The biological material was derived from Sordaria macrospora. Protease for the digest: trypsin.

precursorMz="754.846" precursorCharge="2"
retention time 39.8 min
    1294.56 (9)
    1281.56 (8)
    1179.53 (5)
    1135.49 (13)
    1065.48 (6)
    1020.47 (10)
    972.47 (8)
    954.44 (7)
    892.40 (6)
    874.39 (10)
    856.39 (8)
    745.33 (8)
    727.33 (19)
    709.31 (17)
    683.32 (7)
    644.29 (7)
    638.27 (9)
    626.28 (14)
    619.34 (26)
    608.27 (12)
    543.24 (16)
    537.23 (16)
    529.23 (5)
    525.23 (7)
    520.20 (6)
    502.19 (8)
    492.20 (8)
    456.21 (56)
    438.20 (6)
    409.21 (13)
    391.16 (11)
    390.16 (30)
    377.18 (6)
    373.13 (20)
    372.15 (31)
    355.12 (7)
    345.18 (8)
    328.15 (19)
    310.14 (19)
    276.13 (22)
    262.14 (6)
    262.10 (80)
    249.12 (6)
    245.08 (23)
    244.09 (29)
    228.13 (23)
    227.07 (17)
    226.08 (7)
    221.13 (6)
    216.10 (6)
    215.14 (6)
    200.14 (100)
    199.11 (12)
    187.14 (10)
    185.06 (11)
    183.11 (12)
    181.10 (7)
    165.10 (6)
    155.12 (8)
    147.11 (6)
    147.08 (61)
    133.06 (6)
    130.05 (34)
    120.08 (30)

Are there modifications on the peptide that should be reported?
The answer is no.

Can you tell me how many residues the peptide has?
Peptide length = 13 residues.

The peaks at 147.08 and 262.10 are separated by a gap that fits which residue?
The gap comes to 115.02. The residue that fits is aspartate (D), residue mass 115.03.

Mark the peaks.
m/z 147.08: y1
m/z 262.10: y2
m/z 390.16: y3
m/z 537.23: y4
m/z 638.27: y5
m/z 1281.56: y11
m/z 228.13: b2
m/z 972.47: b9
m/z 130.05: y1-NH3
m/z 244.09: y2-H2O
m/z 245.08: y2-NH3
m/z 372.15: y3-H2O
m/z 373.13: y3-NH3
m/z 520.20: y4-NH3
m/z 409.21: b4-NH3
m/z 954.44: b9-H2O
m/z 200.14: a2
m/z 181.10: internal-PT-H2O
m/z 199.11: internal-PT
m/z 216.10: internal-QS
m/z 221.13: internal-TF-CO
m/z 249.12: internal-TF
m/z 276.13: internal-FQ
m/z 310.14: internal-PTE-H2O
m/z 328.15: internal-PTE
m/z 377.18: internal-TFQ
m/z 391.16: internal-FQD
m/z 456.21: internal-PTEQ
m/z 492.20: internal-TFQD
m/z 543.24: internal-PTEQS
m/z 644.29: internal-PTEQST
m/z 120.08: imm. F

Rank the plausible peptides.
NIPTEQSTTFQDQ, probability 99%

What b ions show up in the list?
b2 and b9.

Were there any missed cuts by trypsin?
No missed cleavages.